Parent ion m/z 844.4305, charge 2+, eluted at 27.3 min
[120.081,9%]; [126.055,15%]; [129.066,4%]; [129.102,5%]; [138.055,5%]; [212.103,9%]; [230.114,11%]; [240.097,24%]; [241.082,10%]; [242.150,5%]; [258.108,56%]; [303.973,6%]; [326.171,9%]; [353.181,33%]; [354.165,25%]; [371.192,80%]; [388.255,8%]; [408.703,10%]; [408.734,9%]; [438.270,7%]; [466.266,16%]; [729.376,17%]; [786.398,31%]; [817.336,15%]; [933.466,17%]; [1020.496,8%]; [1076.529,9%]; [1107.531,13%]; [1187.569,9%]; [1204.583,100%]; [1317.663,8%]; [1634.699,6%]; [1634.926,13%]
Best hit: QELLPSSFGPEDLQK
ID confidence: high, 99%
Could also be: none found
Theoretical neutral mass: 1686.8465 Da; Precursor mass error: -0.0 ppm; Share of listed intensity explained: 79%; Bond coverage: 9 of 14; Protein's organism: Homo sapiens; Measured neutral mass: 1686.846 Da
Annotated peaks: 120.081 F immonium; 129.102 y1-H2O; 230.114 a2; 240.097 b2-H2O; 241.082 b2-NH3; 242.150 int. LQ; 258.108 b2; 353.181 b3-H2O; 354.165 b3-NH3; 371.192 b3; 388.255 y3; 466.266 b4-H2O; 729.376 y6; 786.398 y7; 933.466 y8; 1020.496 y9; 1107.531 y10; 1204.583 y11; 1317.663 y12

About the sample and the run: The biological source of the sample is Homo sapiens. Neutrophils in RPMI with 2% AB serum stimulated 4 h; NETs released by micrococcal nuclease, captured on Strataclean beads, on-bead trypsin digestion; nanoLC C18 1 h gradient, Q Exactive HF positive DDA top-10 HCD, label-free quantification. Experimental condition: material: neutrophil extracellular trap proteins (nuclease-released); treatment: A23187 (calcium ionophore); dose: 3.8 µM; time: 4 h stimulation; medium: RPMI 1640 with 2% human AB serum. The protein sample was treated with trypsin for digestion.